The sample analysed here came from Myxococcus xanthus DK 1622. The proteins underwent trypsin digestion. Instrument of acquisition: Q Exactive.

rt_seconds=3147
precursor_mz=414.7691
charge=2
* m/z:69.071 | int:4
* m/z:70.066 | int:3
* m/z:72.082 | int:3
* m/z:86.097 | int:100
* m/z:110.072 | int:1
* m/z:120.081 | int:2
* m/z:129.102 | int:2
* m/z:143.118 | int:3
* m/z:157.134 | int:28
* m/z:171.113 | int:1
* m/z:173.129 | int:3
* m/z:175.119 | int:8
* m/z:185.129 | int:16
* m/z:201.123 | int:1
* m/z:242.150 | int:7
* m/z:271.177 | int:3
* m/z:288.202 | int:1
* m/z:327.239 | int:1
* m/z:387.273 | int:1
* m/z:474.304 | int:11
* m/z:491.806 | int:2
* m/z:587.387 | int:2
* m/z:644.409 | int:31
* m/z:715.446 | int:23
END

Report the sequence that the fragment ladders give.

The precursor at m/z 414.7691, charge 2+, has a neutral mass of 827.524 Da.

Here is the y series, read from the C-terminus and starting from water plus a proton (19.018):
y1 175.119: +156.101 = R
y2 288.202: +113.083 = L/I
y3 387.273: +99.071 = V
y4 474.304: +87.031 = S
y5 587.387: +113.083 = L/I
y6 644.409: +57.022 = G
y7 715.446: +71.037 = A
Beyond the last y ion, up to the whole peptide (MH+): 113.08 = L/I

b series, read from the N-terminus, beginning at a proton (1.007):
b2 185.129: +184.122 = a gap that fits A + L/I (order open)
b3 242.150: +57.021 = G

The matched sequence, IAGLSVLR, has a theoretical mass of 827.523 Da. These steps cannot tell L from I.

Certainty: high, 99%
Marked peaks: 86.097 (Imm-L/I), 644.409 (y6), 157.134 (a2), 715.446 (y7), 185.129 (b2), 474.304 (y4), 175.119 (y1), 242.150 (b3), 143.118 (int(GL-CO)), 173.129 (int(LS-CO)), 271.177 (y2-NH3), 72.082 (Imm-V), 587.387 (y5), 387.273 (y3), 171.113 (int(GL)), 288.202 (y2), 201.123 (int(LS))